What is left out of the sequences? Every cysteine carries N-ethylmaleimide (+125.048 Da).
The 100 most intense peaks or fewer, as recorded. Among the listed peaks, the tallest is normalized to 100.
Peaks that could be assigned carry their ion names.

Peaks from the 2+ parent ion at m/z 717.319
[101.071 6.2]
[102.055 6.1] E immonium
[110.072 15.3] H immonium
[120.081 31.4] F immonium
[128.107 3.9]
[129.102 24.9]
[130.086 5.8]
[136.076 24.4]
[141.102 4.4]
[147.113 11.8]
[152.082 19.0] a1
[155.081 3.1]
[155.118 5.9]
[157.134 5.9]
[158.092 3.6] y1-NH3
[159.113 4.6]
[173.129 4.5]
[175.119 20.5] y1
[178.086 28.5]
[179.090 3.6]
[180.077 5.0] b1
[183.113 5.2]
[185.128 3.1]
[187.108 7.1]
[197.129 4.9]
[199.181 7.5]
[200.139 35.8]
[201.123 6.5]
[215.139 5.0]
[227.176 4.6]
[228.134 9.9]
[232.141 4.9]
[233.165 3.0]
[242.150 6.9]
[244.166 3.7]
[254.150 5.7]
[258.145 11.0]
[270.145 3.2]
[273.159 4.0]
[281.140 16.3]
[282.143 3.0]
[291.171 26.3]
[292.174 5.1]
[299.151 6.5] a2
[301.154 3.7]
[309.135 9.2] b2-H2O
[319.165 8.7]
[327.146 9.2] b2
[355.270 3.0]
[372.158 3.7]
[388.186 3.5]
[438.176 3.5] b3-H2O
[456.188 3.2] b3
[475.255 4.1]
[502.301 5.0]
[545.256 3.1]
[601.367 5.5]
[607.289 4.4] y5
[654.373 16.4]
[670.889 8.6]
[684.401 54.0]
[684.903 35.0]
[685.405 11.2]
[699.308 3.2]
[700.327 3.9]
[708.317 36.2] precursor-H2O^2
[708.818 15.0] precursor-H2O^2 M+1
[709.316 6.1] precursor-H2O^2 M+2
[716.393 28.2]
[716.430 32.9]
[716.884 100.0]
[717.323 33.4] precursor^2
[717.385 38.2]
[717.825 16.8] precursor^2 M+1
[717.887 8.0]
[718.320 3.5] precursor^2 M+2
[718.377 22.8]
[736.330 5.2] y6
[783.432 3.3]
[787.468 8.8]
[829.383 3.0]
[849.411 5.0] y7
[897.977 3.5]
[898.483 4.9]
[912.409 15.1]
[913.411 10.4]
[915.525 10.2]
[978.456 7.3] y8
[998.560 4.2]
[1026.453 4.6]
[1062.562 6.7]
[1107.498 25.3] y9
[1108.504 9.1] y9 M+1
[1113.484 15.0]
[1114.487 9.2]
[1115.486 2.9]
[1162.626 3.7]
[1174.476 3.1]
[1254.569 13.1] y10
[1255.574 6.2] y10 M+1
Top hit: [Acetyl]-HFEELEATMER - 80%
Measured neutral mass: 1432.623 Da

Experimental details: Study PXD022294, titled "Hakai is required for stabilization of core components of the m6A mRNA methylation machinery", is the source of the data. The analysed material came from Drosophila melanogaster. Conditions of this sample: strain: S2R+; material: cells; genotype: control knockdown (lacZ dsRNA). Cleavage enzyme: trypsin. Data were collected with HCD fragmentation on Q Exactive Plus.